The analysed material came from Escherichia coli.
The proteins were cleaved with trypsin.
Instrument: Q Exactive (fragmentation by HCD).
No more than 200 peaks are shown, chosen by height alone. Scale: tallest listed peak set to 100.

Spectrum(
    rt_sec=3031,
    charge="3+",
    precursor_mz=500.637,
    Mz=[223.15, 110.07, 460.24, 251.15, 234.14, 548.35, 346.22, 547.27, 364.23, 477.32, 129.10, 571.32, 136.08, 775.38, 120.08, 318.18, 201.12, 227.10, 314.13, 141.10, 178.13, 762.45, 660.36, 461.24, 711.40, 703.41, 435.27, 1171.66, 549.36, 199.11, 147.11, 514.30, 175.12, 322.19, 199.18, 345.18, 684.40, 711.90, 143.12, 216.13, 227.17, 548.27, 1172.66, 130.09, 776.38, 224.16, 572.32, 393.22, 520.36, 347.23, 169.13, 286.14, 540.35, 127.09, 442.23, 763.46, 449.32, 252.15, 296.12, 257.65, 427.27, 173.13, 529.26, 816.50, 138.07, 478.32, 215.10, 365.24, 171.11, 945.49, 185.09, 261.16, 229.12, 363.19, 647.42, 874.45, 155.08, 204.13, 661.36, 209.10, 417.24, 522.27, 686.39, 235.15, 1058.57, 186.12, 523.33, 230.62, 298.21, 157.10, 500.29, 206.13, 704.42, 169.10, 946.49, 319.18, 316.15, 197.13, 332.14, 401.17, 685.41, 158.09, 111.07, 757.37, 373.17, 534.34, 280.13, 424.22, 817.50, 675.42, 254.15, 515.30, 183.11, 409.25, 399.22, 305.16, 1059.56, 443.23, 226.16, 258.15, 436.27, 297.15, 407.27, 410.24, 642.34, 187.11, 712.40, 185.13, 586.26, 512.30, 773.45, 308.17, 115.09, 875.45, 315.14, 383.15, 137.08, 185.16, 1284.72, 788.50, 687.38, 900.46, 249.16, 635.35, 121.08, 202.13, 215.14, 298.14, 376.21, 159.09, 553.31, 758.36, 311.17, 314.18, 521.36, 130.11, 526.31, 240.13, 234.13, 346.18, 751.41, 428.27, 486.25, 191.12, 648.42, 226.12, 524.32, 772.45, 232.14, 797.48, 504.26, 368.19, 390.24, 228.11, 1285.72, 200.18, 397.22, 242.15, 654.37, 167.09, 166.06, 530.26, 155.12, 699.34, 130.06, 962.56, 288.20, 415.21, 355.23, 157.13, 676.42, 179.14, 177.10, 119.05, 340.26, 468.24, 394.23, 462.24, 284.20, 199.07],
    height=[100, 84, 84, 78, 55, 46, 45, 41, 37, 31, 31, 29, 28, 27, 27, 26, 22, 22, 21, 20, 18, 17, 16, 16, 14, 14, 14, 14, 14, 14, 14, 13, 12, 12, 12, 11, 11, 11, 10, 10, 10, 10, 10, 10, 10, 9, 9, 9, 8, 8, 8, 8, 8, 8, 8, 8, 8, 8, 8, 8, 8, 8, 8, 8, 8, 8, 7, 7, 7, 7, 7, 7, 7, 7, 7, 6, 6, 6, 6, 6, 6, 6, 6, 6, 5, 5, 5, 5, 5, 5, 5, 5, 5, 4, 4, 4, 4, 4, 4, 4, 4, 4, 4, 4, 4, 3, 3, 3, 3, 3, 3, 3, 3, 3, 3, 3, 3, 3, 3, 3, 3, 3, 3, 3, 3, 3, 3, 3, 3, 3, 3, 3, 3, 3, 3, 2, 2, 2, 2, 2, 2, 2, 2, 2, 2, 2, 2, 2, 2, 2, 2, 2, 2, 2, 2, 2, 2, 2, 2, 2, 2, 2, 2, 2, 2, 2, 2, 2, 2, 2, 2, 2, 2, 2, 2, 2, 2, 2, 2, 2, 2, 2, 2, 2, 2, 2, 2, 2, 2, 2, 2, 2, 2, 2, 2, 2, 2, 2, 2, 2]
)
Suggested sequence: [Carbamidomethyl]-KQILYLLGPVGGGK - more likely than not; else K[Carbamidomethyl]QILYLLGPVGGGK - less likely
Source protein: Serine/threonine kinase YeaG (yeaG, P0ACY5) | Position in protein: 103-116
Assigned peaks for the leading candidate: 129.10 y1-18, 130.09 y1-17, 130.11 y1-18+i, 136.08 immonium Y, 137.08 immonium Y+i, 147.11 y1, 186.12 b1, 187.11 y2-17, 204.13 y2, 257.65 y6^2, 258.15 y6^2+i, 261.16 y3, 297.15 b2-17, 314.18 b2, 318.18 y4, 319.18 y4+i, 409.25 b3-18, 410.24 b3-17, 417.24 y5, 427.27 b3, 428.27 b3+i, 514.30 y6, 523.33 b4-17, 540.35 b4, 571.32 y7, 572.32 y7+i, 675.42 a5, 684.40 y8, 685.41 y8+i, 686.39 b5-17, 703.41 b5, 704.42 b5+i, 797.48 y9, 816.50 b6, 817.50 b6+i